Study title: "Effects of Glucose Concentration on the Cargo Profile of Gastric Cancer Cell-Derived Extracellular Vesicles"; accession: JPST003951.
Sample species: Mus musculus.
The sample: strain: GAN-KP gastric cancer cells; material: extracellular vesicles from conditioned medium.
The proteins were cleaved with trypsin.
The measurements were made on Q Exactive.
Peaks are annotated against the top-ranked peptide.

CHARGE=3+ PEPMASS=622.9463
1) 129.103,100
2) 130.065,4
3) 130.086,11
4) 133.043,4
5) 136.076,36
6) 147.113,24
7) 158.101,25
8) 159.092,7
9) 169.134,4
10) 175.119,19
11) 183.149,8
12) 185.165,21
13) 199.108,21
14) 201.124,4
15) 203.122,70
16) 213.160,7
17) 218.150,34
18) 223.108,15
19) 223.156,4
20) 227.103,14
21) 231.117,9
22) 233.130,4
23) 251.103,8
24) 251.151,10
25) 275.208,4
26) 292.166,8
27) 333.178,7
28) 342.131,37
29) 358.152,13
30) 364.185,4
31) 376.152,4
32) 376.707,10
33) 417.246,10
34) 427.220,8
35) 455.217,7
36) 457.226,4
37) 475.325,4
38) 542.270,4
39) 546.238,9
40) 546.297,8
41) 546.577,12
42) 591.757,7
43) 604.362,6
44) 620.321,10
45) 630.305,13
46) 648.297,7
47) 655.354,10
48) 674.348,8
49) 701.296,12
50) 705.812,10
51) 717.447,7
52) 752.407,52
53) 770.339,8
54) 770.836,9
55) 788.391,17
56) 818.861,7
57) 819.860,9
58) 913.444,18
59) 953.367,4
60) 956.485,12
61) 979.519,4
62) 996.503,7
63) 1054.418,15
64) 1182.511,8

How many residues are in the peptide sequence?
Residues: 15.

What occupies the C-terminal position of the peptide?
K (lysine).

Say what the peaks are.
y1-H2O+ = 129.103 | y1-NH3+ = 130.086 | immonium C(cam) = 133.043 | y1+ = 147.113 | immonium W = 159.092 | y2-NH3+ = 201.124 | a2+ = 203.122 | y2+ = 218.150 | b2+ = 231.117 | y3+ = 333.178 | int(PED) = 342.131 | int(PEDI) = 455.217 | y9++ = 591.757 | y10++ = 648.297 | y11++ = 705.812 | y12++ = 770.339 | y12++ isotope = 770.836 | y13++ = 818.861 | y7+ = 953.367 | y8+ = 1054.418 | y9+ = 1182.511

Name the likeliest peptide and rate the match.
MVPEDIKTC(+57.02)C(+57.02)NWDAK (confidence 99%)

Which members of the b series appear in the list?
b2.

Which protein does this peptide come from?
Putative helicase MOV-10 (Mov10, P23249), residues 588 to 602.